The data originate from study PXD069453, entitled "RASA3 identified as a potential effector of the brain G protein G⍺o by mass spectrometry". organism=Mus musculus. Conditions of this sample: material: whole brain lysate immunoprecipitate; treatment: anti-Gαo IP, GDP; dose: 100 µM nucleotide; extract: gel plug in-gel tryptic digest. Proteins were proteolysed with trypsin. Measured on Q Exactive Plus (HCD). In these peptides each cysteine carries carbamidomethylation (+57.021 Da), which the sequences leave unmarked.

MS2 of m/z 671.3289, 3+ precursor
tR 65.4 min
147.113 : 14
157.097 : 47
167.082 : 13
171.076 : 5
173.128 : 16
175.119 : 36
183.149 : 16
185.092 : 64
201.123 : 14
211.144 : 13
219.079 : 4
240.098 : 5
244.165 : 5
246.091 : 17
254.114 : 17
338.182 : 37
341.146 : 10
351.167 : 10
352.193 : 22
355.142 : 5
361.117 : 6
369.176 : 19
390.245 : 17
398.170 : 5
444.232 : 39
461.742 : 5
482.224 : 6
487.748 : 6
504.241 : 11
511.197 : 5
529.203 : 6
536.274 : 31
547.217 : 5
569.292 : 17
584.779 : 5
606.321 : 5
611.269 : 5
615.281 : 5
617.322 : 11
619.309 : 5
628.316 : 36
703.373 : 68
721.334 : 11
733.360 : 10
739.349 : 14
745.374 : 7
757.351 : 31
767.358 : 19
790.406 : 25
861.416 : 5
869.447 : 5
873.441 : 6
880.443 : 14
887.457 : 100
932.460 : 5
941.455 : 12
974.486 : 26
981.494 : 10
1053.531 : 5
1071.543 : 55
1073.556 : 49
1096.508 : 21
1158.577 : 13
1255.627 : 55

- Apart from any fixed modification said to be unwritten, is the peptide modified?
  None to report.

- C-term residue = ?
  That is arginine (R).

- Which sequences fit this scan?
  1. MGPSSSPIPSPSPSPTDSKR | 0.99

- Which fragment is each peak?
  887.457 → y8
703.373 → y6
185.092 → internal-PS
1255.627 → y12
1071.543 → y10
157.097 → internal-PS-CO
444.232 → y8^2+
628.316 → y12^2+
175.119 → y1
757.351 → b8
536.274 → y10^2+
974.486 → y9
790.406 → y7
352.193 → y6^2+
369.176 → internal-PSPS
569.292 → internal-PSSSPI
390.245 → y3
183.149 → internal-PI-CO
739.349 → b8-H2O
1158.577 → y11
167.082 → internal-PS-H2O
211.144 → internal-PI
529.203 → b6-H2O
487.748 → y9^2+
932.460 → y19-NH3^2+
619.309 → y12-H2O^2+
547.217 → b6
869.447 → y8-H2O
606.321 → y5
355.142 → b4-H2O
1053.531 → y10-H2O

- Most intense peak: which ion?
  The peak at m/z 887.457 is y8: the last 8 residues (PSPTDSKR), charge 1+.

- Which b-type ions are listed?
  b6 and b8.

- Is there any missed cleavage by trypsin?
  missed=1; after K19.